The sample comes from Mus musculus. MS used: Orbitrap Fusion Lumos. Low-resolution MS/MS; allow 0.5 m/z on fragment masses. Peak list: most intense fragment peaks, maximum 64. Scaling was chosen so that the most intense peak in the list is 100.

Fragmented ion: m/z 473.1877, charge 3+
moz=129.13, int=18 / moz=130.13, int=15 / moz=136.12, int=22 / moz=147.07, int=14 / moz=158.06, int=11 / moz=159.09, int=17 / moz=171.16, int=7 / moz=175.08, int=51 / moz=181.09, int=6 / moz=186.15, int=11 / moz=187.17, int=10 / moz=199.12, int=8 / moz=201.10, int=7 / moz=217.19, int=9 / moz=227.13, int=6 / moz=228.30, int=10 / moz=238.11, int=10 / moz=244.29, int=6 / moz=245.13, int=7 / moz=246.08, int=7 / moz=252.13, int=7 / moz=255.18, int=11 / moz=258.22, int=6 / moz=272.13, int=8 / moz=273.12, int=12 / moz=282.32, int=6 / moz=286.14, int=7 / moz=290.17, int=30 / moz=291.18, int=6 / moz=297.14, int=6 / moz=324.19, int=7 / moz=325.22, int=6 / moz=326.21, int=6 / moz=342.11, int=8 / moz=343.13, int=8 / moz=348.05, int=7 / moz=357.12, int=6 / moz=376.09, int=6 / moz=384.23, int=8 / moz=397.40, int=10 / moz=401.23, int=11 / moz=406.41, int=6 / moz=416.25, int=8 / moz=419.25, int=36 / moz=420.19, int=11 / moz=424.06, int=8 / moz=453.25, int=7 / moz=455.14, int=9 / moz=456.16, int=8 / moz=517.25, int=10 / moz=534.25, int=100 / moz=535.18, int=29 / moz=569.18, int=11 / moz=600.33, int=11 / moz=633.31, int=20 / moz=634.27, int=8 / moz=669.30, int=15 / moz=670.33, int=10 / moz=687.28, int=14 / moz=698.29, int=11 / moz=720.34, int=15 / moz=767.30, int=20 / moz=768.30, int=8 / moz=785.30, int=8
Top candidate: KGS(ph)SEESVDEDR (confidence 0.55); else KGSS(ph)EESVDEDR (confidence 0.40)
Measured neutral mass: 1416.541 Da
Fragment ions (top candidate): 534.25 [y4]; 175.08 [y1]; 419.25 [y3]; 290.17 [y2]; 535.18 [y4 isotope]; 767.30 [b7-H2O]; 633.31 [y5]; 720.34 [y6]; 687.28 [b7-H3PO4]; 273.12 [y2-NH3]; 401.23 [y3-H2O]; 186.15 [b2]; 569.18 [b5]; 698.29 [b6]; 420.19 [y3 isotope]; 255.18 [b3-H3PO4]; 158.06 [a2 or y1-NH3]; 600.33 [b6-H3PO4]; 517.25 [y4-NH3]; 342.11 [b4-H3PO4]; 384.23 [b7-H2O 2+]; 785.30 [b7]; 634.27 [y5 isotope]; 272.13 [y2-H2O]; 416.25 [y7-H2O 2+]